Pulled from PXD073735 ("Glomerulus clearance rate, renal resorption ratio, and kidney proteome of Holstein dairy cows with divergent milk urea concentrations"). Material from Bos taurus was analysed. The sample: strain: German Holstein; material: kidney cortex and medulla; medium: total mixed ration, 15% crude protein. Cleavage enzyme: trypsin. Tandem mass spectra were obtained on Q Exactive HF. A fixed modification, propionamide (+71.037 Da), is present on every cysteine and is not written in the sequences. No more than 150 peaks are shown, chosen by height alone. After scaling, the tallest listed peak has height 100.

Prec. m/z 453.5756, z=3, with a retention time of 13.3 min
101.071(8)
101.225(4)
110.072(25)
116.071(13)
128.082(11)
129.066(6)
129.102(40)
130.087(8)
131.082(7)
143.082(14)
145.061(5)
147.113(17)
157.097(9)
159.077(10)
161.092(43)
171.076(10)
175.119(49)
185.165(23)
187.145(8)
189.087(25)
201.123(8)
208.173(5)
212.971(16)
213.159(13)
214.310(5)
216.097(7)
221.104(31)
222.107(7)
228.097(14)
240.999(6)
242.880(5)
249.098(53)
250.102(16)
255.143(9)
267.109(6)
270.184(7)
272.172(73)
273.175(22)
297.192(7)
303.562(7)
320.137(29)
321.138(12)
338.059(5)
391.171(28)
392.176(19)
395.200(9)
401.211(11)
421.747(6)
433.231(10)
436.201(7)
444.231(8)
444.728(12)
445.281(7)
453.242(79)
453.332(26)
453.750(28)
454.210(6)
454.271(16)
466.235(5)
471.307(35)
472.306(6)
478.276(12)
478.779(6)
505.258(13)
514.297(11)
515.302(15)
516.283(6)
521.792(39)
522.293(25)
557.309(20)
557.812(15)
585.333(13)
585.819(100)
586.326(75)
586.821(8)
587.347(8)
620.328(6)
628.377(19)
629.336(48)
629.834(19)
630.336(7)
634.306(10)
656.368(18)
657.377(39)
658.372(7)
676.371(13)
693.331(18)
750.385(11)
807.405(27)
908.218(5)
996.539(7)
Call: TSGASGNRPGSVIR
Match probability: 99%
Close rivals: -
Mass error: -0.9 ppm | Bonds covered: 7 of 13 | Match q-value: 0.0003 | Protein match: C-Jun-amino-terminal kinase-interacting protein 4 (SPAG9, A0A3Q1NAH5) | Protein positions: 1177-1190 | Species: Bos taurus | Neutral mass: 1357.705 Da | Residues whose order the peaks leave open: G6-R8, P9-I13
Assignments:
- a2+, 161.09
- b2-H2O+, 171.08
- y1+, 175.12
- b2+, 189.09
- int. SGA, 216.10
- b3-H2O+, 228.10
- y9++, 478.28
- y9++ isotope, 478.78
- y5-NH3+, 514.30
- y10++, 521.79
- y10++ isotope, 522.29
- y11++, 557.31
- y11++ isotope, 557.81
- y12++, 585.82
- y12++ isotope, 586.33
- y13-H2O++, 620.33
- y6+, 628.38
- y13++, 629.34
- y13++ isotope, 629.83
- y13++ 2nd isotope, 630.34